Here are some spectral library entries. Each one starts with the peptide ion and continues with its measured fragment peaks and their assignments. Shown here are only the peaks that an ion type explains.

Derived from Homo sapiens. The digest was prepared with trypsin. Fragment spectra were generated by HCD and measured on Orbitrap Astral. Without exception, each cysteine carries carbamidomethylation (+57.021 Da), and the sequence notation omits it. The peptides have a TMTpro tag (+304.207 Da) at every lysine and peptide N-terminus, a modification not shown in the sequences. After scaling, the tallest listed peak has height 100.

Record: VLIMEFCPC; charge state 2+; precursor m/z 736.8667
179.051 <41%> y1
276.099 <100%> y2
305.216 <16%> cleaved tag
376.286 <11%> a1
404.287 <17%> b1
517.366 <14%> b2
630.458 <13%> b3
761.483 <18%> b4
890.525 <27%> b5
Confidence: 99%

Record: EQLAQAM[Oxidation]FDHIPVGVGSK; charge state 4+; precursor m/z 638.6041
110.071 <38%> immonium H
254.149 <38%> PVG internal
305.213 <18%> cleaved tag
434.257 <12%> b1
451.321 <76%> y1
474.296 <27%> y7^2
538.351 <32%> y2
562.314 <45%> b2
595.372 <100%> y3
622.601 <16%> precursor-CH4SO^4
675.397 <31%> b3
694.442 <14%> y4
733.460 <8%> y5-H2O
746.440 <23%> b4
751.460 <63%> y5
874.497 <24%> b5
945.533 <11%> b6
947.585 <14%> y7
1290.659 <10%> b9-CH4SO
Confidence: 90%

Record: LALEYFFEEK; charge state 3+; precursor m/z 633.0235
120.080 <100%> immonium F
136.076 <62%> immonium Y
231.097 <1%> EE-CO internal
241.081 <2%> EE-H2O internal
243.133 <2%> LE internal
249.124 <6%> FE-CO internal
259.091 <2%> EE internal
267.150 <10%> FF-CO internal
277.118 <5%> FE internal
281.678 <2%> y2-H2O^2
283.143 <6%> YF-CO internal
295.145 <3%> FF internal
305.216 <3%> cleaved tag
311.139 <2%> YF internal
390.304 <2%> a1
418.296 <14%> b1
424.188 <1%> FFE internal
451.319 <31%> y1
461.341 <2%> a2
489.335 <24%> b2
562.353 <5%> y2-H2O
574.426 <2%> a3
580.363 <29%> y2
602.419 <15%> b3
691.389 <8%> y3-H2O
703.466 <6%> a4
709.403 <17%> y3
731.461 <74%> b4
856.474 <14%> y4
866.531 <7%> a5
876.519 <1%> b5-H2O
894.524 <35%> b5
1003.541 <2%> y5
1013.599 <3%> a6
1041.590 <9%> b6
Confidence: 99%

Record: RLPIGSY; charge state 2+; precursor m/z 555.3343
136.075 <17%> immonium Y
182.081 <70%> y1
269.112 <22%> y2
305.215 <8%> cleaved tag
326.135 <9%> y3
461.315 <15%> b1
464.799 <15%> b6^2
536.268 <56%> y5
546.326 <9%> precursor-H2O^2
546.405 <10%> a2
557.372 <100%> b2-NH3
649.353 <18%> y6
767.510 <12%> b4-NH3
841.562 <8%> b5
Confidence: 95%

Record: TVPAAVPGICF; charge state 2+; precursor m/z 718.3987
268.167 <28%> VPA internal
326.115 <70%> y2
331.142 <12%> GIC internal
406.261 <37%> b1
428.195 <16%> PGIC internal
477.338 <41%> a2
487.318 <13%> b2-H2O
505.328 <93%> b2
593.274 <21%> y5
673.418 <46%> b4
744.459 <97%> b5
843.526 <100%> b6
Confidence: 99%

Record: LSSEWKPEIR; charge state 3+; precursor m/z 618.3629
158.093 <9%> y1-NH3
159.092 <12%> immonium W
175.119 <60%> y1
271.176 <9%> y2-NH3
288.203 <100%> y2
305.215 <26%> cleaved tag
340.187 <7%> PEI internal
390.302 <13%> a1
418.300 <23%> b1
497.270 <21%> y4-NH3
514.299 <51%> y4
566.843 <17%> y6^2
574.348 <7%> b3-H2O
592.360 <7%> b3
670.397 <38%> b6^2
718.398 <21%> y9^2
721.407 <36%> b4
774.940 <15%> b8-NH3^2
783.445 <34%> b8^2
839.978 <11%> b9^2
907.483 <18%> b5
946.605 <8%> y5
1132.677 <7%> y6
1261.712 <7%> y7
1348.762 <10%> y8
1435.794 <18%> y9
Confidence: 99%